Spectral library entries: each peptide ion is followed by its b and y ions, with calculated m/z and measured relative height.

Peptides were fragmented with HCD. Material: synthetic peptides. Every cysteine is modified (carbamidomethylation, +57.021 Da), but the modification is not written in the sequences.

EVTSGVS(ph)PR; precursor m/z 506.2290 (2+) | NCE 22
175.119 | 0.03 (y1)
229.118 | 0.38 (b2)
272.172 | 0.25 (y2)
298.134 | 0.01 (y5^2)
330.166 | 0.07 (b3)
341.650 | 0.15 (y6^2)
392.173 | 0.64 (y7^2)
417.198 | 0.02 (b4)
439.170 | 0.43 (y3)
441.708 | 0.02 (y8^2)
474.219 | 0.04 (b5)
538.238 | 0.15 (y4)
573.288 | 0.03 (b6)
595.260 | 0.60 (y5)
682.292 | 0.63 (y6)
783.340 | 1.00 (y7)

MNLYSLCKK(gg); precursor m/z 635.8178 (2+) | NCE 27
246.091 | 0.95 (b2)
261.156 | 0.14 (y1)
359.175 | 0.55 (b3)
389.251 | 0.17 (y2)
456.734 | 0.03 (y6^2)
513.276 | 0.09 (y7^2)
522.238 | 0.05 (b4)
549.281 | 0.28 (y3)
570.298 | 0.11 (y8^2)
662.365 | 0.23 (y4)
749.397 | 0.99 (y5)
912.461 | 1.00 (y6)
1025.545 | 0.42 (y7)
1139.588 | 0.09 (y8)

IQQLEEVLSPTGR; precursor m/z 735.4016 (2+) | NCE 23
175.119 | 0.02 (y1)
232.140 | 0.03 (y2)
242.150 | 0.57 (b2)
370.208 | 0.38 (b3)
430.241 | 0.72 (y4)
483.293 | 0.21 (b4)
517.273 | 1.00 (y5)
612.335 | 0.16 (b5)
614.830 | 0.22 (y11^2)
630.357 | 0.55 (y6)
678.859 | 0.17 (y12^2)
729.425 | 0.26 (y7)
741.378 | 0.14 (b6)
840.446 | 0.34 (b7)
858.468 | 0.34 (y8)
953.530 | 0.38 (b8)
987.511 | 0.52 (y9)
1040.562 | 0.21 (b9)
1100.595 | 0.36 (y10)
1228.653 | 0.67 (y11)